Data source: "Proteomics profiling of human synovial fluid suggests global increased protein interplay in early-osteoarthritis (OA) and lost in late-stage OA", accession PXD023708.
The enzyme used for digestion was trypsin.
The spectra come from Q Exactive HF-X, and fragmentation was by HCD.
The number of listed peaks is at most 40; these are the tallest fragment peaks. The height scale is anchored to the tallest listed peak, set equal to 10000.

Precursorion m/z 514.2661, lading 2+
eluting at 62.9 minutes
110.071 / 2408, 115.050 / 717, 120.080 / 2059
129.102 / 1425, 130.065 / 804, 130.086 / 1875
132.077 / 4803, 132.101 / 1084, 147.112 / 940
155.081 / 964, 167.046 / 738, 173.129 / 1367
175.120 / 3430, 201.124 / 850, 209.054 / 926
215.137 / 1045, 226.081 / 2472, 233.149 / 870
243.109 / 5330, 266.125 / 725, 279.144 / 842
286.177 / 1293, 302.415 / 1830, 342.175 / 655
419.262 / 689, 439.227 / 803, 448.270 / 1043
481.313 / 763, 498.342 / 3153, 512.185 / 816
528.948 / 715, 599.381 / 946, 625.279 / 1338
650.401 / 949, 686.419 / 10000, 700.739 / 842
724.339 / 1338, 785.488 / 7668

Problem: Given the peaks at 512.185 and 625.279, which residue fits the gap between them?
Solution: With a residue mass of 113.084, leucine or isoleucine (L/I) matches the gap of 113.094.

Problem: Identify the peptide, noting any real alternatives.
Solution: HQMDLVATL 0.99

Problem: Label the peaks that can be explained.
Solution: 132.101 (y1 +L) | 233.149 (y2 +T) | 266.125 (b2 +HQ) | 512.185 (b4 +MD) | 625.279 (b5 +L) | 724.339 (b6 +V) | 215.137 (y2-18) | 286.177 (y3-18) | 110.071 (immonium H)

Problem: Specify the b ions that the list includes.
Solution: b2, b4, b5 and b6.

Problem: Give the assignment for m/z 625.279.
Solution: The peak at m/z 625.279 is b5: the first 5 residues (HQMDL), charge 1+.

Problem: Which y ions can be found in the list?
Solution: y1 and y2.

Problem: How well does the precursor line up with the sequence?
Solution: Compared with the calculated m/z (514.2657), the error amounts to +0.8 ppm.